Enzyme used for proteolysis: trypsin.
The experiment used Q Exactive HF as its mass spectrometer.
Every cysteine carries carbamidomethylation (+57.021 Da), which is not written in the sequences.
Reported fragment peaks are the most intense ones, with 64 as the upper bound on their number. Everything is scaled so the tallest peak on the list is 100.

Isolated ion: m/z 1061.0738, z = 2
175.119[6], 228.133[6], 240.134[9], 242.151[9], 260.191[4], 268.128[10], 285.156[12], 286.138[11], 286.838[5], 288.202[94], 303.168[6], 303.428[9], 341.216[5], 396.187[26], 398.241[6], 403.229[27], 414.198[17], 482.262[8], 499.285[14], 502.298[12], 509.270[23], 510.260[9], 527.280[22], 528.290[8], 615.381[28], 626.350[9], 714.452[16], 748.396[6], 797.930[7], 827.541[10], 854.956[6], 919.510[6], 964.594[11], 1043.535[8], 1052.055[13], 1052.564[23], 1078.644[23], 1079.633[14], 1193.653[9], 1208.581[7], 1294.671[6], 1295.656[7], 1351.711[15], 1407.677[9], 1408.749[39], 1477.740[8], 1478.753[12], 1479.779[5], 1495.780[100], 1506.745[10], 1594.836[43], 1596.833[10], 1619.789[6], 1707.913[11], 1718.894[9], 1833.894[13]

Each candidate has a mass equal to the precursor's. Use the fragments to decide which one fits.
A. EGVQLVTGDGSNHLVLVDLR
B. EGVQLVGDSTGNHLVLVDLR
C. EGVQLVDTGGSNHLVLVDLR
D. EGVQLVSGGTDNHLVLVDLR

D, sequence EGVQLVSGGTDNHLVLVDLR.

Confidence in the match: secure, 99%
Labelled peaks: y1 = 175.119; y2 = 288.202; y3 = 403.229; y4 = 502.298; y5 = 615.381; y6 = 714.452; y7 = 827.541; y8 = 964.594; y9 = 1078.644; y10 = 1193.653; y12 = 1351.711; y13 = 1408.749; y14 = 1495.780; y14++ = 748.396; y15 = 1594.836; y15++ = 797.930; y16 = 1707.913; b3 = 286.138; b4 = 414.198; b5 = 527.280; b6 = 626.350; b14 = 1407.677; b15 = 1506.745; b17 = 1718.894; y14-NH3 = 1478.753; b3-H2O = 268.128; b4-H2O = 396.187; b5-H2O = 509.270; b5-NH3 = 510.260; a5 = 499.285; p-H2O++ = 1052.055; p-NH3++ = 1052.564; int VQ = 228.133; int QL = 242.151; int GVQ = 285.156; int VQL = 341.216; int GVQL = 398.241